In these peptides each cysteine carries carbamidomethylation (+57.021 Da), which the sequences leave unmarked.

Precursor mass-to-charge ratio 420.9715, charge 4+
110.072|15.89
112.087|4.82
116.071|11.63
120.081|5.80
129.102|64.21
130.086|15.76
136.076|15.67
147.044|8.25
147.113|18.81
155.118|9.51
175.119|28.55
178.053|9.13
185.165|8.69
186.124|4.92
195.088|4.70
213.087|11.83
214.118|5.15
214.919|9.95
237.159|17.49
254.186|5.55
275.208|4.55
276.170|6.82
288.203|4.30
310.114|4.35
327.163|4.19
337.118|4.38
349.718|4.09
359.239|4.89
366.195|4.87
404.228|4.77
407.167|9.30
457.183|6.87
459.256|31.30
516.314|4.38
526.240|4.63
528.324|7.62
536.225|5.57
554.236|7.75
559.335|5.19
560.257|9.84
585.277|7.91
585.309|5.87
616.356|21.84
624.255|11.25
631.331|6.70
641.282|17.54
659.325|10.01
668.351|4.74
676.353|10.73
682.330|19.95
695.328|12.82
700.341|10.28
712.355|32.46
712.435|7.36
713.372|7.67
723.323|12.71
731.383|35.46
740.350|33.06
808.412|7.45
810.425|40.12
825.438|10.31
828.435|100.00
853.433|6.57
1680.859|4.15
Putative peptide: M[+15.9949]KHNNVIPN[+0.9840]GHFKK 65%; alternatively MKH[+15.9949]NNVIPN[+0.9840]GHFKK 35%
Positional isomers that this scan does not fully resolve.
Peak identities for the leading candidate: y1 at 147.113, y2 at 275.208, y4 at 559.335, y5 at 616.356, y6 at 731.383, y6^2 at 366.195, y7 at 828.435, b5 at 641.282, b6 at 740.350, b7 at 853.433, y1-18 at 129.102, y1-17 at 130.086, b5-17 at 624.255, b6-64 at 676.353, b6-17 at 723.323, b12-17^2 at 695.328, a6 at 712.355, a7 at 825.438, p at 1680.859, internal N[+0.9840]GH at 310.114, internal PN[+0.9840]GH at 407.167, internal N[+0.9840]GHF at 457.183, internal PN[+0.9840]GHF at 554.236, internal PN[+0.9840]GHFK at 682.330, imm. H at 110.072, imm. F at 120.081

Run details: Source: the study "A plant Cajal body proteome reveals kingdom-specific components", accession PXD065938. The sample was prepared from Nicotiana benthamiana. The sample: material: leaf; extract: streptavidin-enriched biotinylated proteins; treatment: biotin labelling; method: Q Exactive HF, top7; pooled peak list. Protease used: trypsin. Processing: isotope clusters collapsed and converted to charge 1; other peaks left as measured.